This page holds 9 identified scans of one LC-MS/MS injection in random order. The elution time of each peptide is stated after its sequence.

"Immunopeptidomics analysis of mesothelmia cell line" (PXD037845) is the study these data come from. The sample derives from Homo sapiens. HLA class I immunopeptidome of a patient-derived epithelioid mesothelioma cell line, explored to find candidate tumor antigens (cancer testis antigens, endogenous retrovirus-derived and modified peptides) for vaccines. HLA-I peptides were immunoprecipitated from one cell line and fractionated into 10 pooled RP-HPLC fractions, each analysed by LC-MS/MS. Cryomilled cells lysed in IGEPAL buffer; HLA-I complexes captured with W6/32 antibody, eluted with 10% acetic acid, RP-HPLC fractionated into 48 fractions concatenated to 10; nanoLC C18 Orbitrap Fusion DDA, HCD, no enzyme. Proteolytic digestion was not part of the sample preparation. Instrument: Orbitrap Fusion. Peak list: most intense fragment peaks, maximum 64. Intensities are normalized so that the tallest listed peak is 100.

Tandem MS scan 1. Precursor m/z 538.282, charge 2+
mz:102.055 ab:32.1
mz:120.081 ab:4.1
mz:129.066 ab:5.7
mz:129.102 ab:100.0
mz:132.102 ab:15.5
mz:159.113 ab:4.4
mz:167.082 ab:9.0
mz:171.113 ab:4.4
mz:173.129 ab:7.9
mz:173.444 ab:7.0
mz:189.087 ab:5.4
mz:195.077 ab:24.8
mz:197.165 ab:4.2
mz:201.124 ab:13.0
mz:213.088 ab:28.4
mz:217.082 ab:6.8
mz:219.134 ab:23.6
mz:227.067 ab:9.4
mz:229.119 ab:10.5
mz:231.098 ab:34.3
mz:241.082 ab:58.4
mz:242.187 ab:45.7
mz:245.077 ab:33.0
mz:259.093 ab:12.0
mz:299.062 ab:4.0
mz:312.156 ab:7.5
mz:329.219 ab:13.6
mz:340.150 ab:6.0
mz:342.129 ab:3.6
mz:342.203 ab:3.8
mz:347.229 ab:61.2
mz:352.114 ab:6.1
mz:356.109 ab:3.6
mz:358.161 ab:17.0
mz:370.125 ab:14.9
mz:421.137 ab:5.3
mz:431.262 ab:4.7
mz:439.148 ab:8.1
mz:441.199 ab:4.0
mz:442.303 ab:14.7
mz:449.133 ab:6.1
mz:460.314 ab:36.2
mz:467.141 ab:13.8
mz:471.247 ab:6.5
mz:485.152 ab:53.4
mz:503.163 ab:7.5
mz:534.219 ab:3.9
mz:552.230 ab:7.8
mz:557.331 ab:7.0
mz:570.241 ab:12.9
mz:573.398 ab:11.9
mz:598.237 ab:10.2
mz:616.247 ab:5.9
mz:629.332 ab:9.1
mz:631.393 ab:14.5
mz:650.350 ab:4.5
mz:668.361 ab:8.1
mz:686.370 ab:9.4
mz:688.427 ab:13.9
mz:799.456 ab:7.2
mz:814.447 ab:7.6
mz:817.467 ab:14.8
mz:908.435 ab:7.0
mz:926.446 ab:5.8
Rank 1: EEEDILKSL, confident
Assigned peaks: a1+ 102.055, y1+ 132.102, y2-H2O+ 201.124, ED-CO internal 217.082, y2+ 219.134, ED-H2O internal 227.067, DI internal 229.119, a2+ 231.098, b2-H2O+ 241.082, LK internal 242.187, ED internal 245.077, b2+ 259.093, y3-H2O+ 329.219, EDI-H2O internal 340.150, DIL internal 342.203, y3+ 347.229, EDI internal 358.161, b3-H2O+ 370.125, y4-H2O+ 442.303, y4+ 460.314, EDIL internal 471.247, b4-H2O+ 485.152, b4+ 503.163, y5+ 573.398, b5-H2O+ 598.237, b5+ 616.247, y6+ 688.427, y7-H2O+ 799.456, y7+ 817.467, b8-H2O+ 926.446
RT: 67.3 min

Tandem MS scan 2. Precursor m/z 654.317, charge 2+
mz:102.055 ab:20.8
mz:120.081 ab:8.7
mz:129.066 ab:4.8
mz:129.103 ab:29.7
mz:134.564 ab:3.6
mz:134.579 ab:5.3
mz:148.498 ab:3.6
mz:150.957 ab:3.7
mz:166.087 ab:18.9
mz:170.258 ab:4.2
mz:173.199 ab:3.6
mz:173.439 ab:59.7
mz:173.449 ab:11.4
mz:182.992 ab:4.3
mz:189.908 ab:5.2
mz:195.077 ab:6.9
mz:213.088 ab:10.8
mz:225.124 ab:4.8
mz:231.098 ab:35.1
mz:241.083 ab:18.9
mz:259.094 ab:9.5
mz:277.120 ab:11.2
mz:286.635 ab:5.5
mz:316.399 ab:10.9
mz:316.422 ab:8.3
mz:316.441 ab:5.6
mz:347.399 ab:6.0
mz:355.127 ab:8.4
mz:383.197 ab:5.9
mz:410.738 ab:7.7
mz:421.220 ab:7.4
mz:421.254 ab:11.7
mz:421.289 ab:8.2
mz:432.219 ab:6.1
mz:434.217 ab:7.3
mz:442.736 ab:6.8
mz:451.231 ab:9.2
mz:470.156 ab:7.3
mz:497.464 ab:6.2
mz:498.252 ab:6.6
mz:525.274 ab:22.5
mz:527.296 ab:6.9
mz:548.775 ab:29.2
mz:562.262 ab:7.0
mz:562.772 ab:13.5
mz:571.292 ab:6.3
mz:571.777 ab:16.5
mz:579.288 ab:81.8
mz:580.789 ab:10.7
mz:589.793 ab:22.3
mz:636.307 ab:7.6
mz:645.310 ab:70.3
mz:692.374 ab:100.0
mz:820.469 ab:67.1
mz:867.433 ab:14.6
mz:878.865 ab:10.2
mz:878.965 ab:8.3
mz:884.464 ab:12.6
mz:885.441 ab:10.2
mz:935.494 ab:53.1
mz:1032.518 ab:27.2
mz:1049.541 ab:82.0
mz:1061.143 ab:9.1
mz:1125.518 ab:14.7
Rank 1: EENDKLRQEF, confident
Assigned peaks: a1+ 102.055, immonium F 120.081, y1+ 166.087, a2+ 231.098, b2-H2O+ 241.083, b2+ 259.094, y2-H2O+ 277.120, b3-H2O+ 355.127, y6++ 410.738, b7-H2O++ 434.217, b4-H2O+ 470.156, b8-H2O++ 498.252, y8++ 525.274, LRQE internal 527.296, y4-NH3+ 562.262, b9-H2O++ 562.772, b9++ 571.777, y4+ 579.288, y9-H2O++ 580.789, y9++ 589.793, precursor-H2O++ 645.310, y5+ 692.374, y6+ 820.469, b7-H2O+ 867.433, b7+ 885.441, y7+ 935.494, y8-NH3+ 1032.518, y8+ 1049.541, b9-NH3+ 1125.518
RT: 50.3 min

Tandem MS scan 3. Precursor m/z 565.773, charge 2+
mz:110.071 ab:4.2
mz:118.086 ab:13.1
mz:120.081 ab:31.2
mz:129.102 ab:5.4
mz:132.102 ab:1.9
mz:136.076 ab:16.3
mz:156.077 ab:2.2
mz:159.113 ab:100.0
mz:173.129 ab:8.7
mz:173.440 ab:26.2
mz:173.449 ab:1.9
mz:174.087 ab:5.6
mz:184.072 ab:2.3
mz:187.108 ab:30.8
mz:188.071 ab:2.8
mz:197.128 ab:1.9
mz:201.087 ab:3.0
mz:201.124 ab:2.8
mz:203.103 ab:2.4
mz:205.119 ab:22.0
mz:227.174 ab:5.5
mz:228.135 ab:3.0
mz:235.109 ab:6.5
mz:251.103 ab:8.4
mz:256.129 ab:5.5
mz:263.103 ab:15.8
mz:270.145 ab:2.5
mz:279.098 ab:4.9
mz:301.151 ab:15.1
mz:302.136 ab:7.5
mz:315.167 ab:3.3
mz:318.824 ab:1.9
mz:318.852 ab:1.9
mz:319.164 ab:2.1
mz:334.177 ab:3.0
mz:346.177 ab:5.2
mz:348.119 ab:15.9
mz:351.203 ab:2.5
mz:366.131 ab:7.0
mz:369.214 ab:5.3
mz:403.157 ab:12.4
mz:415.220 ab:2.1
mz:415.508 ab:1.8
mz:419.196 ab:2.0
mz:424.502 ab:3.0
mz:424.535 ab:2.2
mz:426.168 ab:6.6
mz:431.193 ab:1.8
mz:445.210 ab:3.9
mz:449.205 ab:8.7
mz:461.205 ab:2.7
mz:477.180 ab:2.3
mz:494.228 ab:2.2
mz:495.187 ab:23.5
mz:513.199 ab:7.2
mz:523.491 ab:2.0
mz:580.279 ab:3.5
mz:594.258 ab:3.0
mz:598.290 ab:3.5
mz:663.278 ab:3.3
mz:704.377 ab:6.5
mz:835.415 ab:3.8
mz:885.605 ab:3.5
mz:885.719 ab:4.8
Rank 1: SVFDYSINSV, confident
Assigned peaks: y1+ 118.086, immonium F 120.081, immonium Y 136.076, a2+ 159.113, SI-CO internal 173.129, b2+ 187.108, SI internal 201.124, y2+ 205.119, IN internal 228.135, FD-CO internal 235.109, YS internal 251.103, FD internal 263.103, DY internal 279.098, y3-H2O+ 301.151, y3-NH3+ 302.136, SIN internal 315.167, y3+ 319.164, b3+ 334.177, DYS-H2O internal 348.119, DYS internal 366.131, y4-NH3+ 415.220, FDY internal 426.168, b4-H2O+ 431.193, b4+ 449.205, FDYS internal 513.199, b5-H2O+ 594.258
RT: 84.8 min

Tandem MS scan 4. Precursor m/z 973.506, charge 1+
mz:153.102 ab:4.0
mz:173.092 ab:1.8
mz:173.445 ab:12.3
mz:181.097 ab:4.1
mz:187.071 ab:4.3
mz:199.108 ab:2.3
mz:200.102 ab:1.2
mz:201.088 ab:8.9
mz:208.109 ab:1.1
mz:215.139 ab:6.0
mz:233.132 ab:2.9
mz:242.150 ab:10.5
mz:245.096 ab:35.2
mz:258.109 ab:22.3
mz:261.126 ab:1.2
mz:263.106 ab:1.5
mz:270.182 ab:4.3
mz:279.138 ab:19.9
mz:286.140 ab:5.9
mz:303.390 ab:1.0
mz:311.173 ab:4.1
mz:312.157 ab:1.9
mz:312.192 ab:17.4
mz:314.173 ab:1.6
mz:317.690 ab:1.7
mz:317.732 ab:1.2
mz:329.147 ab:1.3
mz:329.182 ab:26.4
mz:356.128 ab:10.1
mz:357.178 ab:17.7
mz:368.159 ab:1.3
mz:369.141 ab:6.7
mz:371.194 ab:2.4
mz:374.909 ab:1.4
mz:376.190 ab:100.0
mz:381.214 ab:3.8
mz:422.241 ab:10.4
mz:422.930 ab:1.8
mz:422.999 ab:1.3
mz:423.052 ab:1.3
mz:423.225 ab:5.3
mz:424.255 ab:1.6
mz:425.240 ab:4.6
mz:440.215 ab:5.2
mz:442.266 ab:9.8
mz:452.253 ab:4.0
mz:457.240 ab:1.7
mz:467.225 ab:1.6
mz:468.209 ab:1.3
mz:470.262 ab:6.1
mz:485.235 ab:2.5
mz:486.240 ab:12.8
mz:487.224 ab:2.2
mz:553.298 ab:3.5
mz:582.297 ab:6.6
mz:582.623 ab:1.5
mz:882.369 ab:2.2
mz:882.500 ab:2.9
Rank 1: AEGVLQPM[+15.9949]I, confident
Assigned peaks: a2+ 173.092, EG internal 187.071, b2+ 201.088, y2-CH4SO+ 215.139, LQ internal 242.150, PM[+15.9949] internal 245.096, b3+ 258.109, y2-H2O+ 261.126, GVL internal 270.182, y2+ 279.138, EGV internal 286.140, y3-CH4SO+ 312.192, a4+ 329.182, b4+ 357.178, y3+ 376.190, a5+ 442.266, b5-H2O+ 452.253, b5+ 470.262, y4-H2O+ 486.240, y4-NH3+ 487.224
RT: 62.6 min

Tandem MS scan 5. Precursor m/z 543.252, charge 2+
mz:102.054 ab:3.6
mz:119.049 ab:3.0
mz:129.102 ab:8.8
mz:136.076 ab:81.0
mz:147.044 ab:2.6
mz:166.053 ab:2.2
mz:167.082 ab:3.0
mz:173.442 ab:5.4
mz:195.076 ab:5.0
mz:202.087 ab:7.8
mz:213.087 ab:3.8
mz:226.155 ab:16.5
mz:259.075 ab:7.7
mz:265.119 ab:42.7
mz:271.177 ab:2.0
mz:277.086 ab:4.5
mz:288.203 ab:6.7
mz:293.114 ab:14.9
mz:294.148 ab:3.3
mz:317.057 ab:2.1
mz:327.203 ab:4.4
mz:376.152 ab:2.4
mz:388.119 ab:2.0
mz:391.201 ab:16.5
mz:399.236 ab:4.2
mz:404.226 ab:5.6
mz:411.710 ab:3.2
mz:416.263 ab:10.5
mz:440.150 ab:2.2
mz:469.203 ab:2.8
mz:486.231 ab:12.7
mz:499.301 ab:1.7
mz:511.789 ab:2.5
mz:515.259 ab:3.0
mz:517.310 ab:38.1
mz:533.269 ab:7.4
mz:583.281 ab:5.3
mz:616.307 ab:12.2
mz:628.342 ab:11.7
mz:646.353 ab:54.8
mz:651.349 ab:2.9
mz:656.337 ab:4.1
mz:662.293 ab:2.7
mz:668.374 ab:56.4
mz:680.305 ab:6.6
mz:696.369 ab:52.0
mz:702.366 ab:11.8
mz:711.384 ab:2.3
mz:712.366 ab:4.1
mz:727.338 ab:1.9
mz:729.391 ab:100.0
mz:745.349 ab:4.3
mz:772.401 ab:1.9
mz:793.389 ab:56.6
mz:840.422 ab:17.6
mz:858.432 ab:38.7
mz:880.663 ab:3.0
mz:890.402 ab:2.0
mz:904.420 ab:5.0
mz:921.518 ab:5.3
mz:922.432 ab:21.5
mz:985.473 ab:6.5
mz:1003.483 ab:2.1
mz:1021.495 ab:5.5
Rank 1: YEM[+15.9949]ETQRI, confident
Assigned peaks: immonium E 102.054, immonium Y 136.076, EM[+15.9949]-H2O internal 259.075, a2+ 265.119, y2-NH3+ 271.177, EM[+15.9949] internal 277.086, y2+ 288.203, b2+ 293.114, b3-CH4SO+ 376.152, y3-NH3+ 399.236, y3+ 416.263, b3+ 440.150, y4-H2O+ 499.301, ETQR internal 515.259, y4+ 517.310, y5-H2O+ 628.342, y5+ 646.353, y6-CH4SO+ 729.391, y6+ 793.389, y7-CH4SO+ 858.432, b7-CH4SO+ 890.402, y7-H2O+ 904.420, y7+ 922.432
Probably mixed in: REAEPIPKM[+15.9949], 2+, precursor 543.79. Ions: y1+ 166.053, y2+ 294.148, y3+ 391.201, b4+ 486.231, b5+ 583.281, b6+ 696.369, b8+ 921.518
RT: 27.0 min

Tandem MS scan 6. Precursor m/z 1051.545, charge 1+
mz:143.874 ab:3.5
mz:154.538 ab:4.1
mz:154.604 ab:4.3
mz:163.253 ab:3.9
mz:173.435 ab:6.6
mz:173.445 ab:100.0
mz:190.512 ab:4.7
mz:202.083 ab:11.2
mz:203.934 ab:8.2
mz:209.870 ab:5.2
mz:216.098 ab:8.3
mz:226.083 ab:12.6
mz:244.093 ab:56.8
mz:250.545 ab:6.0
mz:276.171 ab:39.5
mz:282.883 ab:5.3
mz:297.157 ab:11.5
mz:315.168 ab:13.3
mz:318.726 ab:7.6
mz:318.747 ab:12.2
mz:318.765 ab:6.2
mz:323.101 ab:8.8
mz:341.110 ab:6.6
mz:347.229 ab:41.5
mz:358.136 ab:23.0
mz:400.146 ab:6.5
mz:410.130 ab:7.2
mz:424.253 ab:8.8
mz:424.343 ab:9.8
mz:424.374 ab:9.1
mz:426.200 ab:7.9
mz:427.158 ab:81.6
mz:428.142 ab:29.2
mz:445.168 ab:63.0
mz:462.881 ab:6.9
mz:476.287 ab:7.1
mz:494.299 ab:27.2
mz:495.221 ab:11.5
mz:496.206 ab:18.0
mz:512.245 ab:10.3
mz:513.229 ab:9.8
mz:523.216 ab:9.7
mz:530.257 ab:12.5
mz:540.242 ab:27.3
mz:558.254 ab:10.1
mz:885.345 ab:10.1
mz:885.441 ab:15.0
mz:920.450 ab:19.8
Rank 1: NENSLFKSL, confident
Assigned peaks: NS internal 202.083, a2+ 216.098, b2+ 244.093, FK internal 276.171, NSL-H2O internal 297.157, NSL internal 315.168, y3+ 347.229, b3+ 358.136, b4-H2O+ 427.158, b4-NH3+ 428.142, b4+ 445.168, y4-H2O+ 476.287, y4+ 494.299, a5+ 530.257, b5-H2O+ 540.242, b5+ 558.254, b8+ 920.450
RT: 71.9 min

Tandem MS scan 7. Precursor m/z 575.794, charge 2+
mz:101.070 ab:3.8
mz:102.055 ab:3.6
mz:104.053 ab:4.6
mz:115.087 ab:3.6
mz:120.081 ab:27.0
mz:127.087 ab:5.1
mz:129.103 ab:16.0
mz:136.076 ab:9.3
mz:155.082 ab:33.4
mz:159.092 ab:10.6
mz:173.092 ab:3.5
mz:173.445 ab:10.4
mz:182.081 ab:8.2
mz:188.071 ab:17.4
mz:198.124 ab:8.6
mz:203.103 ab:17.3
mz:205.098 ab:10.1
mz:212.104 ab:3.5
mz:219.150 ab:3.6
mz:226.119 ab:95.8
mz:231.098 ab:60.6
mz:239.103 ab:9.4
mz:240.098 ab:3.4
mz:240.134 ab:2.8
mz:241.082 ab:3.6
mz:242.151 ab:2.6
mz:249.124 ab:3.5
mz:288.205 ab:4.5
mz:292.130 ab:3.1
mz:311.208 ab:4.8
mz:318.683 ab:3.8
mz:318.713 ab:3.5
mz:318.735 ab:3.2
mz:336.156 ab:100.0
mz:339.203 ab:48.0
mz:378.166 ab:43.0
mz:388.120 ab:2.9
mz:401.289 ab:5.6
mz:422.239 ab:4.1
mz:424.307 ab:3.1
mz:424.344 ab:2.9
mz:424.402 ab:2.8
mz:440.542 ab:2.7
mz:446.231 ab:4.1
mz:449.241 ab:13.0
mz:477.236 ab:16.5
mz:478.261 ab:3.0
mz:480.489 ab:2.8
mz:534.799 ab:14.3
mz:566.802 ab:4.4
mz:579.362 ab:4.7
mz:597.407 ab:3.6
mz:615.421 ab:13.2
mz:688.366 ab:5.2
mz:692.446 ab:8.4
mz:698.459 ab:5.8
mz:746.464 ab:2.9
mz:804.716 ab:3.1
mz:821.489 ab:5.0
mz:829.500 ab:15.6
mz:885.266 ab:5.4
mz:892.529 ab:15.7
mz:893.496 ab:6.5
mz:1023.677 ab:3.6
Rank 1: TEFVPQIPGY, confident
Assigned peaks: immonium Q 101.070, immonium E 102.055, immonium F 120.081, immonium Y 136.076, y1+ 182.081, a2+ 203.103, b2+ 231.098, y2+ 239.103, y3+ 336.156, PQI internal 339.203, b3+ 378.166, y4+ 449.241, b4+ 477.236
RT: 85.1 min

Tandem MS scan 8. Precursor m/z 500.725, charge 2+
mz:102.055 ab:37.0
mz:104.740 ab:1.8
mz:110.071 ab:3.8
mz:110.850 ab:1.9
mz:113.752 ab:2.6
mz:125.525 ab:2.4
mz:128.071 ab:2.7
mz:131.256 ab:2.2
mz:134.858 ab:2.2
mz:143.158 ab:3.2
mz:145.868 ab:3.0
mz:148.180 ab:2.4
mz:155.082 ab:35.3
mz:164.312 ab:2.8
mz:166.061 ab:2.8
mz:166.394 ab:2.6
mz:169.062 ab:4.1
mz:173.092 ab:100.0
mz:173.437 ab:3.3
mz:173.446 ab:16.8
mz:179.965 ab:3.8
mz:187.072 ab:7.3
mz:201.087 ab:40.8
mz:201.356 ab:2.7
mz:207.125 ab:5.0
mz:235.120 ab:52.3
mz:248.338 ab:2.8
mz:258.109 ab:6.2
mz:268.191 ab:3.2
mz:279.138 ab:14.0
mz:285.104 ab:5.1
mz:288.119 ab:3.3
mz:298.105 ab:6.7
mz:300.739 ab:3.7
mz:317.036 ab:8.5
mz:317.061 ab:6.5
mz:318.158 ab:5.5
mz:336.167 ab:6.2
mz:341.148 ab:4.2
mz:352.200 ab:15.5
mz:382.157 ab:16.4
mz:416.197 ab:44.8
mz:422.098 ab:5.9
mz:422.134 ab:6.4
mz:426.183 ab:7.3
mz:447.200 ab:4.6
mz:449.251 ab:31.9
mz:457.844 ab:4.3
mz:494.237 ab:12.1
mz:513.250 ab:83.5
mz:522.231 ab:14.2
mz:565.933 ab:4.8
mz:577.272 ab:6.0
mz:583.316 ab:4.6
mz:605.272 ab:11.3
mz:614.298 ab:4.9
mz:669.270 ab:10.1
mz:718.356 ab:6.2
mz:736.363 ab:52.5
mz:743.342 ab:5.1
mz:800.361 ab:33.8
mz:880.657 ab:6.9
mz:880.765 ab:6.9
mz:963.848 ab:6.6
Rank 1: AEGETPHM[+15.9949]L, confident
Assigned peaks: immonium E 102.055, immonium H 110.071, EG-H2O internal 169.062, a2+ 173.092, EG internal 187.072, b2+ 201.087, PH-CO internal 207.125, PH internal 235.120, b3+ 258.109, y2+ 279.138, HM[+15.9949] internal 285.104, GET internal 288.119, TPH-H2O internal 318.158, TPH internal 336.167, y3-CH4SO+ 352.200, PHM[+15.9949] internal 382.157, y3+ 416.197, y4-CH4SO+ 449.251, y4+ 513.250, y5+ 614.298, y7-CH4SO+ 736.363, y6+ 743.342, y7+ 800.361
RT: 25.8 min

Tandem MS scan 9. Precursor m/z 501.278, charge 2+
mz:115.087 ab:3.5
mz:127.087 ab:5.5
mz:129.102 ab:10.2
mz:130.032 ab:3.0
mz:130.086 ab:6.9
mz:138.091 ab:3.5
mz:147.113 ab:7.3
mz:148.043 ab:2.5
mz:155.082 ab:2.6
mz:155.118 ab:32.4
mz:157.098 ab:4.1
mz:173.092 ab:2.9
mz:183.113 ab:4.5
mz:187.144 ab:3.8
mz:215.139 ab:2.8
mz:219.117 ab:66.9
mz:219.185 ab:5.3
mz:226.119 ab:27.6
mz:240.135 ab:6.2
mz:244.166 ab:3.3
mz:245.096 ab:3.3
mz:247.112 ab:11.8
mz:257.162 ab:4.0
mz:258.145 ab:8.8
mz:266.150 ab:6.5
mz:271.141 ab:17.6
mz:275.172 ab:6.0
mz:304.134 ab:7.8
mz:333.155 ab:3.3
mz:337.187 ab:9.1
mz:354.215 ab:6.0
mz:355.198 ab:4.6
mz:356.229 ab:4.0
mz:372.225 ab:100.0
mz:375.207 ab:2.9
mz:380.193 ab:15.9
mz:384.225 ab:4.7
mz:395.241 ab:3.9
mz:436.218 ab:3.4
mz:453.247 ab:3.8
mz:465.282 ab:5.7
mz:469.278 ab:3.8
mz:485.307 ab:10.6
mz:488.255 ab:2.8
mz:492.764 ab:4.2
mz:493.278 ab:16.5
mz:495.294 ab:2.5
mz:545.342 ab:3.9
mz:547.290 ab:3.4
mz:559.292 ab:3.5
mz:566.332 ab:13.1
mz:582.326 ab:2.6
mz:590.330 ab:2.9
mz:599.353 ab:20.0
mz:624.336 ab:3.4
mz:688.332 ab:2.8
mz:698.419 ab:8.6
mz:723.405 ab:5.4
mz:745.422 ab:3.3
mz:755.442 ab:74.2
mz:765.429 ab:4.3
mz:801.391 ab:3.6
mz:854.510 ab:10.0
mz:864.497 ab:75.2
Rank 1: M[+15.9949]VGVNLPQK, confident
Assigned peaks: y1-H2O+ 129.102, y1-NH3+ 130.086, y1+ 147.113, VG internal 157.098, b2-CH4SO+ 183.113, a2+ 219.117, PQ internal 226.119, b3-CH4SO+ 240.135, b2+ 247.112, y2-H2O+ 257.162, y2-NH3+ 258.145, GVN internal 271.141, y2+ 275.172, b3+ 304.134, y3-H2O+ 354.215, y3-NH3+ 355.198, y3+ 372.225, GVNL internal 384.225, b5-CH4SO+ 453.247, precursor-CH4SO++ 469.278, y4+ 485.307, precursor-NH3++ 492.764, b6-CH4SO+ 566.332, y5-NH3+ 582.326, y5+ 599.353, y6+ 698.419, y7+ 755.442, y8+ 854.510
RT: 33.6 min